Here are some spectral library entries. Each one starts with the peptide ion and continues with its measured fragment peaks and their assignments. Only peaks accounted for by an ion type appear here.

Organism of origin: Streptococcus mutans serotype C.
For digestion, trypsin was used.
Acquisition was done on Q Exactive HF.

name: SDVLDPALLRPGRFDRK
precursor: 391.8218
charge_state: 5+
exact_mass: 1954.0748
mz: [141.102,169.097,175.071,203.066,284.124,302.134,303.214,419.923,438.251,443.600,475.952,514.295,564.322,620.867,656.385]
int: [11,12,19,23,7,19,8,14,10,20,100,9,13,16,24]
ann: ["int PA-CO","int PA","a2","b2","b3-H2O","b3","y2","y10+++","y7++","y11+++","y12+++","y13+++","y9-NH3++","y10-NH3++","y11-NH3++"]
P(correct): 99%

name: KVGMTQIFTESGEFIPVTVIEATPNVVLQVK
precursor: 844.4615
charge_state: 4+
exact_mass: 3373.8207
mz: [242.149,243.134,246.182,274.102,280.165,298.176,311.172,374.240,397.245,410.240,448.782,487.324,510.327,586.392,639.373,651.377,758.423,896.554,905.484,997.600,1006.524,1068.645,1135.575,1197.685,1279.632,1310.747,1408.663,1510.883,1555.742,1668.811,1706.985]
int: [8,8,9,7,50,44,22,8,30,9,25,30,21,25,21,10,33,100,23,39,17,40,23,42,8,24,23,7,15,23,9]
ann: ["int QI","int IE","y2","int ESG","int PVT-H2O","int PVT","int PNV","y3","int PVTV","int PNVV","y8++","y4","int PVTVI","y5","int PVTVIE","int PNVVLQ","b7","y8","b8","y9","b9","y10","b10","y11","b12","y12","b13","y14","b14","b15","y16"]
P(correct): 99%